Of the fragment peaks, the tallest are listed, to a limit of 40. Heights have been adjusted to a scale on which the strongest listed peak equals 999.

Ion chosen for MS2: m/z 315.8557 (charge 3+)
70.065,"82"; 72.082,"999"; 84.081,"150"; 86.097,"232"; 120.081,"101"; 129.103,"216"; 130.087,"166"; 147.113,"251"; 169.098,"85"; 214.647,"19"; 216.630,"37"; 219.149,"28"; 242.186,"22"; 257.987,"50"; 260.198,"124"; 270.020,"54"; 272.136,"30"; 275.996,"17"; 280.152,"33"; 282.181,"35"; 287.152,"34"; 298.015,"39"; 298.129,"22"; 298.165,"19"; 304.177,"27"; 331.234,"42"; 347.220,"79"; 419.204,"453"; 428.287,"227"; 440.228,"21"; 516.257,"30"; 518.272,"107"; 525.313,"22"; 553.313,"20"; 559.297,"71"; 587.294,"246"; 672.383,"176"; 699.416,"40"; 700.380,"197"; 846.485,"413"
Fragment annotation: y1 +K 147.113, y2 +L 260.198, y3 +A 331.234, y4 +P 428.287, y4++ 214.647, y6 +RD 699.416, y7 +F 846.485, b4 518.272, y1-H2O 129.103, y1-NH3 130.087, y2-H2O 242.186, a2 219.149, internal PA 169.098, internal RD 272.136, internal PAL 282.181, internal FR 304.177, internal FRD 419.204, internal RDPA 440.228, internal FRDP 516.257, P immonium 70.065, V immonium 72.082, K-NH3 immonium 84.081, L/I immonium 86.097, F immonium 120.081
Rank 1: VFRDPALK
Estimated confidence: 99%
Next best: -
Chemical formula: C44H72N12O11 | Monoisotopic mass: 944.5444 Da | Mass error: +1.0 ppm | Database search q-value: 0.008 | Species: Homo sapiens | Measured neutral mass: 944.545 Da | Order not fixed by the main ion series: R3-D4

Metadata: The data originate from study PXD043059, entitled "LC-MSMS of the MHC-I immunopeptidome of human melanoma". Source organism: Homo sapiens. Conditions of this sample: extract: MHC class I immunoprecipitated peptides. Which protease was used? None; the peptides were measured undigested. The mass spectrometer was orbitrap.